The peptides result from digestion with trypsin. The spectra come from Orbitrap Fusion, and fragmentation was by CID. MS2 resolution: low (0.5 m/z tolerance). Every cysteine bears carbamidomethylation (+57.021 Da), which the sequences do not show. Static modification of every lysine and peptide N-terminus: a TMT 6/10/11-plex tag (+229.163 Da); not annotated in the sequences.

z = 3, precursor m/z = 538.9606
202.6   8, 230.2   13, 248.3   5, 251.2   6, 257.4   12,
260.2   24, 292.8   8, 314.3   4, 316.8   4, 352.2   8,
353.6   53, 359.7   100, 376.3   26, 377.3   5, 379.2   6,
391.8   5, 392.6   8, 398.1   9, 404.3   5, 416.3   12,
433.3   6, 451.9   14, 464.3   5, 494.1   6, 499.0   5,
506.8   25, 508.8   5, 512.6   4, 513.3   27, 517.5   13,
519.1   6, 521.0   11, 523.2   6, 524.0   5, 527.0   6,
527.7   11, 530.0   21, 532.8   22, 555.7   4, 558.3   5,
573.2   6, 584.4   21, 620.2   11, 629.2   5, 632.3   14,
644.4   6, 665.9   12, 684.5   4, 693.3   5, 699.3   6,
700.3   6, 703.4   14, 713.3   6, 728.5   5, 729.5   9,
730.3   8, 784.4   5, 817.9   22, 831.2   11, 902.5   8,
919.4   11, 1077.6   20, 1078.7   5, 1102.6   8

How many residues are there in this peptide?
10 residues.

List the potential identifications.
ECLAQAEAHK (prob. 0.99)

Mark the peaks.
m/z 257.4: y2++
m/z 260.2: b2++
m/z 292.8: y3++
m/z 376.3: y1
m/z 377.3: y1 isotope
m/z 392.6: y5++
m/z 416.3: b5++
m/z 451.9: b6++
m/z 513.3: y2
m/z 519.1: b2
m/z 584.4: y3
m/z 632.3: b3
m/z 703.4: b4
m/z 713.3: y4
m/z 784.4: y5
m/z 831.2: b5
m/z 902.5: b6
m/z 1102.6: b8

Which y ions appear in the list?
y1, y2, y3, y4 and y5.